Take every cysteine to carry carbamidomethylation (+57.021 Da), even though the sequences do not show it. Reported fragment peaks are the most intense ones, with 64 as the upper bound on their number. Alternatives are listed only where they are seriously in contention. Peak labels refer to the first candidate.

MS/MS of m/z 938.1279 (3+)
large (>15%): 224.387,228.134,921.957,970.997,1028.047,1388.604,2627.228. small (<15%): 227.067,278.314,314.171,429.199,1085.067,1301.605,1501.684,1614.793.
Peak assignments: internal LN = 228.134, b3 = 314.171, b4 = 429.199, y18²⁺ = 970.997, y20²⁺ = 1085.067, y13 = 1388.604, y14 = 1501.684, y15 = 1614.793
Candidate: ALEDSGADIVLNLISSGMDKSSAEYAR
Reliability: very likely, 90%
Modifications: none
Calculated monoisotopic mass: 2811.3597 Da
Error: +0.8 ppm
Explained intensity: 59%
Protein's organism: Nitrososphaera viennensis
Observed mass: 2811.362 Da

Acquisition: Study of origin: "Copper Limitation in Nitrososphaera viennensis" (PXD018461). The sample comes from Nitrososphaera viennensis EN76. Conditions of this sample: strain: EN76; material: cells; treatment: copper limitation (TETA chelator); time: 13 days; extract: TRIzol protein extract. Digestion enzyme: trypsin. The instrument was Q Exactive Plus. Fragment peaks have been charge-reduced to 1+ wherever their charge could be determined.